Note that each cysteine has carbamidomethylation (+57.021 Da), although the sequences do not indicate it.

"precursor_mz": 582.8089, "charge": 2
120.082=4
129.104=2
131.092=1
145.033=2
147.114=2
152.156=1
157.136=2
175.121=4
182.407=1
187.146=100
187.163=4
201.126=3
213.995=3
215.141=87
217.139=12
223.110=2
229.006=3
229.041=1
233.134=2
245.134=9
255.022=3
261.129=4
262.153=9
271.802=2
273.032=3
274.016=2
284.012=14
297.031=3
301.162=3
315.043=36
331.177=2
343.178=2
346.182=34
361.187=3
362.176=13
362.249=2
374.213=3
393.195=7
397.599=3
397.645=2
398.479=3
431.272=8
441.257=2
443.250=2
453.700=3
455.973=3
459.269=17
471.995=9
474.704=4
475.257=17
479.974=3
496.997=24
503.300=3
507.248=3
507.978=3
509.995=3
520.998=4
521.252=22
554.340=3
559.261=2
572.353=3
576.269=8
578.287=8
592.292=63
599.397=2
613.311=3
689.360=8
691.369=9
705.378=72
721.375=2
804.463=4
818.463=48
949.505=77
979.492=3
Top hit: TLMLLAQMSR picked at isotope +1 - probable, 90%
Mods: none
Calculated mass: 1162.6202 Da
Source protein: Interferon alpha-1/13 (IFNA1, P01562)
Location: 37-46
Observed mass: 1163.603 Da (M+1 peak)
Peaks accounted for:
175.12  y1
187.15  a2
215.14  b2
217.14  int LM-28
245.13  int LM
262.15  y2
346.18  b3
393.20  y3
431.27  a4
441.26  b4-18
459.27  b4
475.26  y8^2
521.25  y4
554.34  b5-18
572.35  b5
592.29  y5
705.38  y6
818.46  y7
949.51  y8

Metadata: Sample: Homo sapiens. Cleaved with trypsin. Fragmentation was done with HCD.